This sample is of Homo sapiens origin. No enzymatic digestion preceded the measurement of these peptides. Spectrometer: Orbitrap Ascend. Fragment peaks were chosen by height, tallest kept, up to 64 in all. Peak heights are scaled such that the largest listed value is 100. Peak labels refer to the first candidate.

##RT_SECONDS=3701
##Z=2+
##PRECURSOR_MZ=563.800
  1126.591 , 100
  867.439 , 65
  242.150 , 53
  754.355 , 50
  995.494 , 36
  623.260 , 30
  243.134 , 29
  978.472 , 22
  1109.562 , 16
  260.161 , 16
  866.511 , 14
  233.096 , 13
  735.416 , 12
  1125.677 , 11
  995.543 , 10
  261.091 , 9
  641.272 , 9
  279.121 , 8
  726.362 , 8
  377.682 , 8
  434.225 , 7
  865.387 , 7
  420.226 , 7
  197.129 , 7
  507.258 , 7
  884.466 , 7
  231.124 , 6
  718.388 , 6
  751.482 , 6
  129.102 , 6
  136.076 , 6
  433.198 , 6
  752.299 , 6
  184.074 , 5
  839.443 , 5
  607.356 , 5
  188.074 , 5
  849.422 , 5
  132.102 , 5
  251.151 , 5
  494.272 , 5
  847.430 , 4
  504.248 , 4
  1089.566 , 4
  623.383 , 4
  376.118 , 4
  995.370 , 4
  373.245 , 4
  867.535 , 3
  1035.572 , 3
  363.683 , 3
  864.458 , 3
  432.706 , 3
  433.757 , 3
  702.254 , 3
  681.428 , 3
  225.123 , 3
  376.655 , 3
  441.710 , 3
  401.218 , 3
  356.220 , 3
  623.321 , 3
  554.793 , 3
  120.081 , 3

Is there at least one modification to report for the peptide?
None.

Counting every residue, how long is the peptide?
9 residues long.

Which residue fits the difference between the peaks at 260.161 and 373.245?
The gap comes to 113.084. The residue that fits is leucine or isoleucine (L/I), residue mass 113.084.

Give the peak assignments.
y1 +L (132.10), y2 +Q (260.16), y3 +I (373.25), y5 +HI (623.38), y6 +K (751.48), y7 +D (866.51), y7^2+ (433.76), y8 +E (995.54), b2 +ME (261.09), b3 +D (376.12), b5 +KH (641.27), b6 +I (754.36), b6^2+ (377.68), b7 +I (867.44), b7^2+ (434.23), b8 +Q (995.49), y2-18 (242.15), y2-17 (243.13), y3-17 (356.22), b5-18 (623.26), b7-18 (849.42), b8-17 (978.47), a2 (233.10), a6 (726.36), a7 (839.44), parent-18^2+ (554.79), parent (1126.59), internal-HI (251.15), internal-DKHI (494.27)

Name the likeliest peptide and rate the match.
- MEDKHIIQL: 0.99

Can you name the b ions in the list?
b2, b3, b5, b6, b7 and b8.

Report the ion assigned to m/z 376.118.
It is b3 at m/z 376.118: the first 3 residues (MED), charge 1+.